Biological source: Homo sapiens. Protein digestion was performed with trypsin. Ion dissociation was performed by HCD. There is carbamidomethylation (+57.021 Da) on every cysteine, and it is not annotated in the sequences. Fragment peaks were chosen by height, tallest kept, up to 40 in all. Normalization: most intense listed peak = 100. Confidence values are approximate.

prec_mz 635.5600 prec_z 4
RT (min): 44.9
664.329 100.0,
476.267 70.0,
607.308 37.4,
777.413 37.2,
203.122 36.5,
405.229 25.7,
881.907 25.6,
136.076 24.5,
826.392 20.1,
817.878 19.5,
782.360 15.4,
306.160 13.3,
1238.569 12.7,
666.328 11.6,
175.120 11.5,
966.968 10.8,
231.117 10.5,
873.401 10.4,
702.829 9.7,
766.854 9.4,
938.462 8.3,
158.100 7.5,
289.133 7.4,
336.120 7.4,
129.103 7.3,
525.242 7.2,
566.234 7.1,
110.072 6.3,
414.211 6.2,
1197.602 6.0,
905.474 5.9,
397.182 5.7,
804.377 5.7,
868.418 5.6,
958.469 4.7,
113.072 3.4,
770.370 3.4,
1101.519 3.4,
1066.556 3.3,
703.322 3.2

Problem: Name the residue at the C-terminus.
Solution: The residue is arginine (R).

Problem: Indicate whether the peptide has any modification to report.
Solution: No, none.

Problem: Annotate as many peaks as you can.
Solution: y1 175.120, y2 306.160, y3 405.229, y4 476.267, y5 607.308, y6 664.329, y7 777.413, y8 905.474, y20+++ 770.370, b2 231.117, b5 566.234, b8 938.462, b9 1101.519, b10 1238.569, b13++ 782.360, b14++ 817.878, b15++ 881.907, b17++ 966.968, y2-NH3 289.133, b15-NH3++ 873.401, a2 203.122, DGY internal 336.120, PNNA internal 397.182, PNNAQ internal 525.242, immonium H 110.072, immonium Y 136.076

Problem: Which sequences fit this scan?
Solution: MVDGYMKLYHPNNAQLGMAVMR
Assignment confidence: secure, 99%

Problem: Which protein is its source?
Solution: Histone-lysine N-methyltransferase SMYD1 (SMYD1, Q8NB12), residues 377 to 398.

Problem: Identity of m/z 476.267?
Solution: m/z: 476.267 | Ion: y4 | Description: the last 4 residues (AVMR), charge 1+

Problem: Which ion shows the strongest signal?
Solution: What appears at m/z 664.329 is y6, namely the last 6 residues (GMAVMR), charge 1+.

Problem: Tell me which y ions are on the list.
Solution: y1, y2, y3, y4, y5, y6, y7, y8 and y20.